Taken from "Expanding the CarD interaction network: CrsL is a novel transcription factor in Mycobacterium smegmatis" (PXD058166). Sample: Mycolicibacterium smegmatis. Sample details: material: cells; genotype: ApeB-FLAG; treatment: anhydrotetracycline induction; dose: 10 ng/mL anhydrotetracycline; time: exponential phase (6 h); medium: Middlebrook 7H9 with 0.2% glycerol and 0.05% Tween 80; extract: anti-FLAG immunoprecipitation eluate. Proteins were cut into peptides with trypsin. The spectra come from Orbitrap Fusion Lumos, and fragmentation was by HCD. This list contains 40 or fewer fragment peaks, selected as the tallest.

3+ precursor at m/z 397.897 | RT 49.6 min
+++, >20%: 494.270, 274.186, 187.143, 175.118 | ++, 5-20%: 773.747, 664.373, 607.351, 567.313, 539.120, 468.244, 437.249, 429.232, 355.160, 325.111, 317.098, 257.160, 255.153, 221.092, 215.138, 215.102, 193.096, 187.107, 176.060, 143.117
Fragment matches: 175.118 = y1+ | 274.186 = y2+ | 437.249 = y3+ | 494.270 = y4+ | 607.351 = y5+ | 664.373 = y6+ | 215.138 = b2+ | 429.232 = b4+ | 257.160 = y2-NH3+ | 567.313 = b6-H2O+ | 187.143 = a2+ | 187.107 = internal-VD-CO | 193.096 = internal-GY-CO | 215.102 = internal-VD | 221.092 = internal-GY
Possible identities:
- TLVDVGLGYVR	99%
Mods: none
Intensity explained: 79%
Bonds covered: 8 of 10
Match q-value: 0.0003
Organism: Mycolicibacterium smegmatis
Precursor neutral mass: 1190.669 Da
Order not shown by the fragments: T1-L2, V3-D4